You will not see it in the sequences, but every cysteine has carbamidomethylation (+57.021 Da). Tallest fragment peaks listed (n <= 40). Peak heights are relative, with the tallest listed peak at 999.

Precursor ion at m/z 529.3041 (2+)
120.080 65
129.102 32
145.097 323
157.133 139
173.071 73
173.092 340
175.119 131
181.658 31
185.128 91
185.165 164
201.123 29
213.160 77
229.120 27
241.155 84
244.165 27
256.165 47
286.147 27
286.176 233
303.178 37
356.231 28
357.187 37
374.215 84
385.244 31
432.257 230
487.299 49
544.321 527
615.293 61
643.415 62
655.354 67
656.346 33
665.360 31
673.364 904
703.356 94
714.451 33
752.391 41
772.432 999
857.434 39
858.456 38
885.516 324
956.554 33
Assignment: TAIVEGLAQR (near certain, 99%)
Modified residues: none
Molecular formula: C45H80N14O15
Calculated mass: 1056.5928 Da
Mass error: +0.8 ppm
Cleavages seen: 9 of 9
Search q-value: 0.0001
From protein: Chaperone protein ClpB (clpB, P9WPD1)
Protein positions: 213-222
Observed mass: 1056.594 Da
Fragment matches:
120.080 65 ?
129.102 32 ?
145.097 323 a2
157.133 139 internal AI-CO
173.071 73 ?
173.092 340 b2
175.119 131 y1
181.658 31 ?
185.128 91 internal AI
185.165 164 internal IV-CO
201.123 29 internal VE-CO
213.160 77 internal IV
229.120 27 internal VE
241.155 84 ?
244.165 27 ?
256.165 47 ?
286.147 27 ?
286.176 233 b3
303.178 37 y2
356.231 28 ?
357.187 37 y3-NH3
374.215 84 y3
385.244 31 b4
432.257 230 ?
487.299 49 y4
544.321 527 y5
615.293 61 ?
643.415 62 ?
655.354 67 y6-H2O
656.346 33 ?
665.360 31 ?
673.364 904 y6
703.356 94 ?
714.451 33 ?
752.391 41 ?
772.432 999 y7
857.434 39 ?
858.456 38 ?
885.516 324 y8
956.554 33 y9

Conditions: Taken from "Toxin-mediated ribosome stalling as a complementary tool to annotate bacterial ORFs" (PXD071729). Organism(s): Mycobacterium tuberculosis H37Rv. The proteins had been digested by trypsin. The mass spectrometer was Orbitrap Eclipse.